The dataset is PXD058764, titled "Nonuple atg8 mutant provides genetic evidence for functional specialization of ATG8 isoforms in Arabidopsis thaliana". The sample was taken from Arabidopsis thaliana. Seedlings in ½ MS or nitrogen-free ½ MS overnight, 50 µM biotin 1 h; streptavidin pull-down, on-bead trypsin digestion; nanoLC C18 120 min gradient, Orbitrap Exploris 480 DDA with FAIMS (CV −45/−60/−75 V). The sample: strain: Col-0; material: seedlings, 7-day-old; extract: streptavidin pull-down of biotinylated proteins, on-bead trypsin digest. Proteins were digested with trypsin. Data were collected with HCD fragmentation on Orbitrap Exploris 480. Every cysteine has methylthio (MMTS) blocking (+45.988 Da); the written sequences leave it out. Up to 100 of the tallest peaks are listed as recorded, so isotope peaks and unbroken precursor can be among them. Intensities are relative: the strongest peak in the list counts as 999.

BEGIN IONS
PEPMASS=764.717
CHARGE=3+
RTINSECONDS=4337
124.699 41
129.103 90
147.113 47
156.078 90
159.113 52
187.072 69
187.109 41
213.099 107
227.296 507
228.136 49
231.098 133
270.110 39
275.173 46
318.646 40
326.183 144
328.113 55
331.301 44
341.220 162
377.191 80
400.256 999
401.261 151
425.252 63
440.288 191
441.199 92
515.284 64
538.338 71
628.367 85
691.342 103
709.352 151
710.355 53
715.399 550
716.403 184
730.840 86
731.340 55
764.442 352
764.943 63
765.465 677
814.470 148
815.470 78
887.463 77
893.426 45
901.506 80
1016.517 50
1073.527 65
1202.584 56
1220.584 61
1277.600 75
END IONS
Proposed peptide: EESLLHPVEGEGNSVSIDPGVK (90%)
Explained intensity: 58%
Cleavages seen: 10 of 21
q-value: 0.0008
Order not shown by the fragments: E1-H6, P7-E11, P19-V21
What each peak is:
129.103 y1-H2O
147.113 y1
159.113 internal-SV-CO
187.072 internal-EG
187.109 internal-SV
231.098 a2
270.110 internal-DPG
328.113 b3-H2O
400.256 y4
401.261 y4 isotope
441.199 b4-H2O
515.284 y5
628.367 y6
691.342 b6-H2O
709.352 b6
710.355 b6 isotope
715.399 y7
716.403 y7 isotope
730.840 b14-H2O^2
731.340 b14-H2O^2 isotope
814.470 y8
815.470 y8 isotope
887.463 b8-H2O
901.506 y9
1016.517 b9-H2O
1073.527 b21^2
1202.584 b11-H2O
1220.584 b11
1277.600 b12